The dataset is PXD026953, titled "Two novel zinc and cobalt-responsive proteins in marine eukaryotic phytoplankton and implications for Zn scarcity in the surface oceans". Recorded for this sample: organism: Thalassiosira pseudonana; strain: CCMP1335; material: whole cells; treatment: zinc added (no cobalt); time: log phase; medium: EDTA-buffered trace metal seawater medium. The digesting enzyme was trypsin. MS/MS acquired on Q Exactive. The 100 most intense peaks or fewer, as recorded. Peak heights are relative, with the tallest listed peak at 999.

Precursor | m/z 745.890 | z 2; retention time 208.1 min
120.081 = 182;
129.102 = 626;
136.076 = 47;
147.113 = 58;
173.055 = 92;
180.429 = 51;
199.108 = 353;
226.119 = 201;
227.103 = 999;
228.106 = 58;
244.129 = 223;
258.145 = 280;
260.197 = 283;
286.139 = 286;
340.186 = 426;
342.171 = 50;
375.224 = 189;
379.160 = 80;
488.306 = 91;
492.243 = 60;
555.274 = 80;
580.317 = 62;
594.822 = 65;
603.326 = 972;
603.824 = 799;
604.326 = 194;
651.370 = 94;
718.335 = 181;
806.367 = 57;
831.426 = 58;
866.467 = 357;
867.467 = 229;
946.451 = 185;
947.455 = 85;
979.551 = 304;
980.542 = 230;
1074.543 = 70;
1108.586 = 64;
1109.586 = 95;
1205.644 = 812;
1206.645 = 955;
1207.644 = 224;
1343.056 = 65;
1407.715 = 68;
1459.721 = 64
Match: DGIPEISQYLDKL
Confidence in the match: confident
Also possible: nothing close
PTMs: none
Molecular formula: C67H107N15O23
Intensity explained: 78%
Bond coverage: 9 of 12
Neutral mass: 1489.765 Da
Order not shown by the fragments: D1-G2, S7-Q8, K12-L13
Fragment ions: 227.103: internal-PE, 603.326: y10^2, 1206.645: y10 iso1, 1205.644: y10, 603.824: y10^2 iso1, 340.186: internal-IPE, 866.467: y7, 199.108: internal-PE-CO, 979.551: y8, 286.139: b3, 260.197: y2, 258.145: a3, 867.467: y7 iso1, 1207.644: y10 iso2, 244.129: internal-DK, 604.326: y10^2 iso2, 375.224: y3, 651.370: y5, 173.055: b2, 488.306: y4, 379.160: internal-SQY, 555.274: internal-PEISQ, 1108.586: y9, 492.243: internal-ISQY, 228.106: internal-PE iso1, 136.076: imm(Y)